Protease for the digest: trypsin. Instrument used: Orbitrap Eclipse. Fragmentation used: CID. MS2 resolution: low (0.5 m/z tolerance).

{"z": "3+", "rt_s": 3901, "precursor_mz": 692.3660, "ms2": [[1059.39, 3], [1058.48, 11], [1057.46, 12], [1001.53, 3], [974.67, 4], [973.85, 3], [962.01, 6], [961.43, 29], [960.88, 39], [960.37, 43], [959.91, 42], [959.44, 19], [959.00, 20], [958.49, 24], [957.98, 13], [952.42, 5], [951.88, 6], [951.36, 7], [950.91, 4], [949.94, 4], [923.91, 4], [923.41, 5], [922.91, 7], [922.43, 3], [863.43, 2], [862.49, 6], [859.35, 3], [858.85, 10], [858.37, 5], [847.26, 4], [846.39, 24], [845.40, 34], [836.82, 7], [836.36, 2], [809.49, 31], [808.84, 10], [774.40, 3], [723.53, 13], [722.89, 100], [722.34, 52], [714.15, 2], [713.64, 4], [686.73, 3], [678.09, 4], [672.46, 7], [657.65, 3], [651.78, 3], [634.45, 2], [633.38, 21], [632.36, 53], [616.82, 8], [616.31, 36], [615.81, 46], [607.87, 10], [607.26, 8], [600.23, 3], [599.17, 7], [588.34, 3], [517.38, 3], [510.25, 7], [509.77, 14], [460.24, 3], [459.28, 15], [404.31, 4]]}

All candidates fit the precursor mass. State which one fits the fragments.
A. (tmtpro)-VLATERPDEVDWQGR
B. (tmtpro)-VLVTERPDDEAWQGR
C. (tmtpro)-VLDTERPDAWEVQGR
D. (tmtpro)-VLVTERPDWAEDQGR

(tmtpro)-VLDTERPDAWEVQGR, option C. Matched b and y ions stand at 8 for A, 10 for B, 20 for C and 9 for D.

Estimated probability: 99%
Matched peaks: y4 = 459.28, y5 = 588.34, y6 = 774.40, y7 = 845.40, y8 = 960.37, y9 = 1057.46, y12++ = 722.34, y14++ = 836.36, b1 = 404.31, b2 = 517.38, b3 = 632.36, b5 = 862.49, b6++ = 509.77, b8++ = 615.81, b11++ = 808.84, b12++ = 858.85, b13++ = 922.43, b6-NH3 = 1001.53, y4 13C = 460.24, b3 13C = 633.38, b5 13C = 863.43